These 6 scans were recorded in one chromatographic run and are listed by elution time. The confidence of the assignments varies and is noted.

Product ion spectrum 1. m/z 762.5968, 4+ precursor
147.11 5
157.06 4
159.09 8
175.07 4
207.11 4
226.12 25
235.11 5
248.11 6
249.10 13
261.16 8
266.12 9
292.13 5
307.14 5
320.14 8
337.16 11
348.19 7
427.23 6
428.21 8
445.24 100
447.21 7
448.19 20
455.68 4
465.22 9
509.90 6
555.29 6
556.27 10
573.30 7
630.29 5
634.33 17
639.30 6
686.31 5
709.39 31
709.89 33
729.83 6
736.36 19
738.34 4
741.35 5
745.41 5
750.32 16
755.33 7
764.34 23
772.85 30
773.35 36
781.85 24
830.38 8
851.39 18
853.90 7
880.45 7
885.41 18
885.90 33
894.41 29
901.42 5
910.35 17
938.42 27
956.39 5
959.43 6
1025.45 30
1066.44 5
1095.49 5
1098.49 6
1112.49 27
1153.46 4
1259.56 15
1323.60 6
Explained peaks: y1 +K at 147.11; y2 +N at 261.16; y3 +S at 348.19; y4 +P at 445.24; y5 +Q at 573.30; y6 +Y at 736.36; y7 +D at 851.39; y8 +S at 938.42; y9 +S at 1025.45; y10 +S at 1112.49; y11 +F at 1259.56; b2 +QH at 266.12; b3 +A at 337.16; b4 +Q at 465.22; b13++ at 738.34; b14++ +S at 781.85; b15++ +P at 830.38; b16++ +Q at 894.41; b20++ at 1098.49; y4-H2O at 427.23; y4-NH3 at 428.21; y5-H2O at 555.29; y5-NH3 at 556.27; b2-H2O at 248.11; b2-NH3 at 249.10; b3-NH3 at 320.14; b4-H2O at 447.21; b4-NH3 at 448.19; b12-NH3++ at 686.31; b13-NH3++ at 729.83; b14-H2O++ at 772.85; b14-NH3++ at 773.35; b16-H2O++ at 885.41; b16-NH3++ at 885.90; b17-NH3++ at 959.43; SS internal at 175.07; FS-CO internal at 207.11; QP internal at 226.12; FS internal at 235.11; YQ internal at 292.13
Leading candidate: QHAQPGKEHVM[+15.9949]ESSPQFSSSDYQPSNK selected as M+1 [0.80] or QHAQP[+15.9949]GKEHVMESSPQFSSSDYQPSNK selected as M+1 [0.20]
These differ only in where the modification sits.

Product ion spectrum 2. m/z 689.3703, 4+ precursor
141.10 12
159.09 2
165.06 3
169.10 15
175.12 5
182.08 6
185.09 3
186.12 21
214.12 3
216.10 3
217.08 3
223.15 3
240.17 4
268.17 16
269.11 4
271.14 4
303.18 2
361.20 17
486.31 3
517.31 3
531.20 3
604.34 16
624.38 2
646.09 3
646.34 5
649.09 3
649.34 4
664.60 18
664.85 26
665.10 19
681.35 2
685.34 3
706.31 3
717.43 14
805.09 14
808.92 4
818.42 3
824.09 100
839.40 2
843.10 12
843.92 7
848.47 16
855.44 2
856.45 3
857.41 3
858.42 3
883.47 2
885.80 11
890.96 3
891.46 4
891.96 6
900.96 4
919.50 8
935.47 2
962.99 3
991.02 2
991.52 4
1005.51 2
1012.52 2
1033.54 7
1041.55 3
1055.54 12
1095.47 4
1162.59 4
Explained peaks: y1 +R at 175.12; y2 +W at 361.20; y5 +SEE at 706.31; y8 +PYE at 1095.47; y13++ at 843.92; y19+++ at 805.09; y20+++ +G at 824.09; y21+++ +K[+57.0215] at 885.80; y21++++ at 664.60; y15-NH3++ at 962.99; y16-NH3++ at 1012.52; b2-NH3 at 268.17; immonium W at 159.09; y21++++ isotope at 664.85; y21++++ 2nd isotope at 665.10
Leading candidate: VK[+57.0215]GPFQVVRPPLRQPYESEEWR [0.20] or [+57.0215]-VKGPFQVVRPPLRQPYESEEWR [0.15] or another sequence or form [0.65]
These differ only in where the modification sits.

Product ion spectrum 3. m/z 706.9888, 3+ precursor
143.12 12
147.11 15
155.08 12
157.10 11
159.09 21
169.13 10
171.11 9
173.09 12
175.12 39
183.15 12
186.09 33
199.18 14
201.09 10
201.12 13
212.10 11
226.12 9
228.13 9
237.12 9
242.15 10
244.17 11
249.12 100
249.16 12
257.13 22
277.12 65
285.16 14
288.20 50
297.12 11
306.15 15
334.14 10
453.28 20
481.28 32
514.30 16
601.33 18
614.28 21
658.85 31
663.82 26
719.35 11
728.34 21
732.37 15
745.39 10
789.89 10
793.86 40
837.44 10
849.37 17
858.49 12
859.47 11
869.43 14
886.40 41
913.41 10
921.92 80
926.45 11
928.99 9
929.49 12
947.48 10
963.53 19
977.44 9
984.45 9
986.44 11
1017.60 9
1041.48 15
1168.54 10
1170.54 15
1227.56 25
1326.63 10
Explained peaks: y1 +R at 175.12; y2 +L at 288.20; y4 +PE at 514.30; y5 +S at 601.33; y6 +M at 732.37; y7 +H[+57.0215] at 926.45; y8 +D at 1041.48; y9 +W at 1227.56; y9++ at 614.28; y10 +V at 1326.63; y10++ at 663.82; y11++ +E at 728.34; y12++ +M at 793.86; y14++ +GQ at 886.40; y15++ +A at 921.92; y16++ +E at 986.44; b2 +FE at 277.12; y13-NH3++ at 849.37; y15-NH3++ at 913.41; y16-H2O++ at 977.44; a2 at 249.12; EA-CO internal at 173.09; EA internal at 201.09; AGQ internal at 257.13; immonium W at 159.09
Leading candidate: FEAGQMEVWDH[+57.0215]MSPELR [0.60] or FEAGQMEVWD[+57.0215]HMSPELR [0.10] or another sequence or form [0.30]
These differ only in where the modification sits.

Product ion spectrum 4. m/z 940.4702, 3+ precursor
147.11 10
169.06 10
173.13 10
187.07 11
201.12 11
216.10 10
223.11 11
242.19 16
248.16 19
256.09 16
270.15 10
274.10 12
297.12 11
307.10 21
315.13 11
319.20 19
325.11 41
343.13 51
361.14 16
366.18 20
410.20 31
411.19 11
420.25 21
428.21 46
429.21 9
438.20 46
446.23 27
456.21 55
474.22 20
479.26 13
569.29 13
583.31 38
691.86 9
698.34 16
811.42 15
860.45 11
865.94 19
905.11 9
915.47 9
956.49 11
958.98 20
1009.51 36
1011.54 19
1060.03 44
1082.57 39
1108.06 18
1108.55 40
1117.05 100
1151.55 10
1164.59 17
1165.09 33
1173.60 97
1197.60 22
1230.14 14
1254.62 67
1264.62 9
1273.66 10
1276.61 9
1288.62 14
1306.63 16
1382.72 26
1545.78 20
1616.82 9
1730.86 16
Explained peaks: y1 +K at 147.11; y2 +T at 248.16; y3 +A at 319.20; y4 +T at 420.25; y5 +Y at 583.31; y6 +D at 698.34; y7 +L at 811.42; y9 +SL at 1011.54; y10 +A at 1082.57; y11 +N[+0.9840] at 1197.60; y12 +G at 1254.62; y13 +K at 1382.72; y13++ at 691.86; y14 +Y at 1545.78; y15 +A at 1616.82; y16 +N at 1730.86; y16++ at 865.94; y17++ +V at 915.47; y18++ +S at 958.98; y19++ +T at 1009.51; y20++ +T at 1060.03; y21++ +N at 1117.05; y22++ +I at 1173.60; y23++ +I at 1230.14; y24++ +S at 1273.66; b2 +EG at 187.07; b3 +S at 274.10; b4 +S at 361.14; b5 +I at 474.22; y21-NH3++ at 1108.55; y22-H2O++ at 1164.59; y22-NH3++ at 1165.09; b2-H2O at 169.06; b3-H2O at 256.09; b4-H2O at 343.13; b5-H2O at 456.21; b6-H2O at 569.29; a5 at 446.23; SI-CO internal at 173.13; SI internal at 201.12; NT internal at 216.10
Leading candidate: EGSSIINTTSVNAYKGN[+0.9840]ASLLDYTATK [0.99]
PTMs: deamidation on N17
Mass error: +0.5 ppm
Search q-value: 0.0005
Order not shown by the fragments: E1-G2, S19-L20

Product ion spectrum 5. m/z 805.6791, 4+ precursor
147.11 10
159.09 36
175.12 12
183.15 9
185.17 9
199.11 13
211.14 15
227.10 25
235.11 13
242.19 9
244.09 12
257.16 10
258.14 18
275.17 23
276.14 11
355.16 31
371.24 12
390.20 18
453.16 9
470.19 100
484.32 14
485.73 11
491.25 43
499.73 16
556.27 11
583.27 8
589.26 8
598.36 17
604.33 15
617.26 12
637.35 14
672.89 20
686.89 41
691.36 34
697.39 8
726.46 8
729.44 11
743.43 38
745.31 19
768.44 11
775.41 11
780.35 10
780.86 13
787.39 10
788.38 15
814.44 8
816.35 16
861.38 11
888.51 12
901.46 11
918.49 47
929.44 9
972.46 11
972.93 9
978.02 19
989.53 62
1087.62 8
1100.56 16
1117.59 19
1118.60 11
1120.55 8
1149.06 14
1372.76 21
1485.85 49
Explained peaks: y1 +K at 147.11; y2 +Q at 275.17; y3 +D at 390.20; y4 +T at 491.25; y5 +I at 604.33; y6 +S at 691.36; y8 +LN at 918.49; y9 +A at 989.53; y10 +Q at 1117.59; b2 +IK at 242.19; b5 +ENI at 598.36; b6 +K at 726.46; b9 +VFD at 1087.62; b10++ +W at 637.35; b11 +V at 1372.76; b11++ at 686.89; b12 +I at 1485.85; b12++ at 743.43; b16++ at 978.02; y2-H2O at 257.16; y2-NH3 at 258.14; y7-H2O at 787.39; y7-NH3 at 788.38; y8-NH3 at 901.46; y10-NH3 at 1100.56; IP-CO internal at 183.15; PE-CO internal at 199.11; IP internal at 211.14; PE internal at 227.10; EN internal at 244.09; FQ internal at 276.14; PEQ internal at 355.16; PEQD internal at 470.19; PEQDF internal at 617.26; PEQDFQ internal at 745.31; immonium W at 159.09
Leading candidate: IKENIKVFDWVIPEQDFQALNSITDQK selected as M+1 [0.99]
PTMs: none
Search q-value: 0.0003
Order not shown by the fragments: I1-K2, E3-I5, V7-D9, P13-D16, L20-N21

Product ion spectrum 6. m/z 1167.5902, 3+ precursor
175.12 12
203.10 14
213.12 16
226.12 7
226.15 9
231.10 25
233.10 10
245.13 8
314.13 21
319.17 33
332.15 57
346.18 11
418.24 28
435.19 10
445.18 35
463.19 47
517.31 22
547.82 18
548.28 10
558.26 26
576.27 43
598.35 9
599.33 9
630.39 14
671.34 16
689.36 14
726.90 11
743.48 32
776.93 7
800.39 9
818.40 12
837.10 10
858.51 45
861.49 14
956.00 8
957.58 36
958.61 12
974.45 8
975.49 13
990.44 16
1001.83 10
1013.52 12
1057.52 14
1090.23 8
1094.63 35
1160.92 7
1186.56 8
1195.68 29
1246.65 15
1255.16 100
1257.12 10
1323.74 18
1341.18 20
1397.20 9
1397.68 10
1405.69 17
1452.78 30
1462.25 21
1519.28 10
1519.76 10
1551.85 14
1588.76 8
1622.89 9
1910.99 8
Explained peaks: y1 +R at 175.12; y3 +GS at 319.17; y4 +V at 418.24; y5 +V at 517.31; y6 +L at 630.39; y7 +L at 743.48; y8 +D at 858.51; y9 +V at 957.58; y10 +H at 1094.63; y10++ at 547.82; y11 +T at 1195.68; y11++ at 598.35; y12 +Q at 1323.74; y13 +E at 1452.78; y13++ at 726.90; y14 +V at 1551.85; y15 +A at 1622.89; y17 +C[+57.0215]Q at 1910.99; y17++ at 956.00; y22++ at 1255.16; y24++ +GD at 1341.18; y25++ +E at 1405.69; y26++ +L at 1462.25; y29+++ +TMI at 1090.23; b2 +TE at 231.10; b3 +T at 332.15; b4 +M at 463.19; b5 +I at 576.27; b6 +L at 689.36; b7 +E at 818.40; b9 +GD at 990.44; b14 at 1588.76; b17++ +C[+57.0215]QA at 974.45; y22-NH3++ at 1246.65; y25-NH3++ at 1397.20; b3-H2O at 314.13; b4-H2O at 445.18; b5-H2O at 558.26; b6-H2O at 671.34; b7-H2O at 800.39; a2 at 203.10; a4 at 435.19; a5 at 548.28; precursor-H2O+++ at 1160.92; PK internal at 226.15; TM internal at 233.10; MI internal at 245.13; TMI internal at 346.18; PKEMI internal at 599.33
Leading candidate: TETMILEGDPKEMIC[+57.0215]QAVEQTHVDLLVVGSR selected as M+2 [0.99]
PTMs: carbamidomethylation on C15
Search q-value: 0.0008
Order not shown by the fragments: T1-E2, G8-D9, P10-I14, C15-Q16, G29-S30

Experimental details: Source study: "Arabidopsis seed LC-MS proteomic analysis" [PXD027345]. Material from Arabidopsis thaliana was analysed. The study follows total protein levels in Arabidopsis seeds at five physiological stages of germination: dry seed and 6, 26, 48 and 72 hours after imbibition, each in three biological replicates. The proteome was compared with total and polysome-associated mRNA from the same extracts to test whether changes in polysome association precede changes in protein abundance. Conditions of this sample: strain: Columbia-0; material: germinating seeds; genotype: wild type; extract: total protein, chloroform/methanol precipitation, tryptic digest. Protein digestion was performed with trypsin. Setup: Q Exactive HF, HCD.